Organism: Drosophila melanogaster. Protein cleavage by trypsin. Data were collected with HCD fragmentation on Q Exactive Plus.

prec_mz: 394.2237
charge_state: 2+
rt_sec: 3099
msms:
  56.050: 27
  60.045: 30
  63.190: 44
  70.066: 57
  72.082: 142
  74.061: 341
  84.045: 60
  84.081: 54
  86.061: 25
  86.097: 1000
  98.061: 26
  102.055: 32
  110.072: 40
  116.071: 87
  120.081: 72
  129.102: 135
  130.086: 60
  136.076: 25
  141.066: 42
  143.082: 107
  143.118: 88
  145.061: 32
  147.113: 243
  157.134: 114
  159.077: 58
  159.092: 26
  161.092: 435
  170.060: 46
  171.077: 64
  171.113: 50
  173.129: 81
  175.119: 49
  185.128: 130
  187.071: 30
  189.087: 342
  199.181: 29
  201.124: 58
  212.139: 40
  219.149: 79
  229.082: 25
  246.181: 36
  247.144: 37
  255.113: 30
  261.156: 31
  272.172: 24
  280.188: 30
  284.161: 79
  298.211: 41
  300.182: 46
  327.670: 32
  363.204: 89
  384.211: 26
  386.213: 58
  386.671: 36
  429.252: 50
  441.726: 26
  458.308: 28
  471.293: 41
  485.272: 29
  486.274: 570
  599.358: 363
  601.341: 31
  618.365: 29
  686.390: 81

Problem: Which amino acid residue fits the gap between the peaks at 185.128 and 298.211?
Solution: Taking the difference yields 113.083, in agreement with leucine or isoleucine (L/I), residue mass 113.084.

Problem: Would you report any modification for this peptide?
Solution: Yes - a heavy SILAC label on R7.

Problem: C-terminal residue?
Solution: The residue is arginine (R).

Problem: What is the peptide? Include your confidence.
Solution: TSLGMLR[Label:13C(6)15N(4)] [0.99]

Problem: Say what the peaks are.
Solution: {"immonium L/I": 86.10, "y4": 486.27, "a2": 161.09, "y5": 599.36, "b2": 189.09, "a1": 74.06, "y1": 185.13, "int LG-CO": 143.12, "int SL-CO": 173.13, "y6": 686.39, "b3-H2O": 284.16, "b2-H2O": 171.08, "int SL": 201.12, "int LG": 171.11, "y3": 429.25, "y5++": 300.18, "y2": 298.21, "immonium S": 60.05}

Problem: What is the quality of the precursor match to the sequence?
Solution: The m/z calculates to 394.2221, so the error is +4.0 ppm.

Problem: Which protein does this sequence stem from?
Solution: Glutathione synthetase (Gss2, Q86B44), residues 126 to 132.

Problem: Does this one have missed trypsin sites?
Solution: Zero missed sites.

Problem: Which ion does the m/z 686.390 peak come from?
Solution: Assignment for m/z 686.390: y6, i.e. the last 6 residues (SLGMLR), charge 1+.